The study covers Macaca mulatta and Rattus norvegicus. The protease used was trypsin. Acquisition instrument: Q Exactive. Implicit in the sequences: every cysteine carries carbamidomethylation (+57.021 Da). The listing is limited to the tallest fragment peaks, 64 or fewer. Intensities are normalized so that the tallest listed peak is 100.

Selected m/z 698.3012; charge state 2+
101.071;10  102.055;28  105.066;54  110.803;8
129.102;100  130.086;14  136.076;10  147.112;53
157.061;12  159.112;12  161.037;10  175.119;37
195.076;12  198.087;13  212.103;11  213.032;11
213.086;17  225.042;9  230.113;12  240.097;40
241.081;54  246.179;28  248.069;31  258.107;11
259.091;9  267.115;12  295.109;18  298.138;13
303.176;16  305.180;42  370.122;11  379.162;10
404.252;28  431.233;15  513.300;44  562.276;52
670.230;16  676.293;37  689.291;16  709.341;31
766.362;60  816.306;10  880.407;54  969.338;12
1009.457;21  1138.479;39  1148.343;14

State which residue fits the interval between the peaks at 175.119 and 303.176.
The gap is 128.057, which matches glutamine (Q), residue mass 128.059.

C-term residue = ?
The residue is arginine (R).

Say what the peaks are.
y1 +R (175.119) | y2 +Q (303.176) | y3 +Q (431.233) | y4 +M (562.276) | y5 +F (709.341) | y6 +G (766.362) | y7 +N (880.407) | y8 +E (1009.457) | y9 +E (1138.479) | b2 +QE (258.107) | b2-H2O (240.097) | b2-NH3 (241.081) | b3-NH3 (370.122) | b6-NH3 (670.230) | b7-H2O (816.306) | a1 (101.071) | a2 (230.113) | prec-H2O++ (689.291) | int. EE (259.091) | imm(E) (102.055)

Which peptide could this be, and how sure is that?
QEEENGFMQQR
Match confidence: secure

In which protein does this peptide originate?
Protein piccolo (PCLO, F7HKA9, Macaca mulatta), residues 1955 to 1965 (shared; other genes: 1).

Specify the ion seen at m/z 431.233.
The peak at m/z 431.233 comes from y3, that is, the last 3 residues (QQR), charge 1+.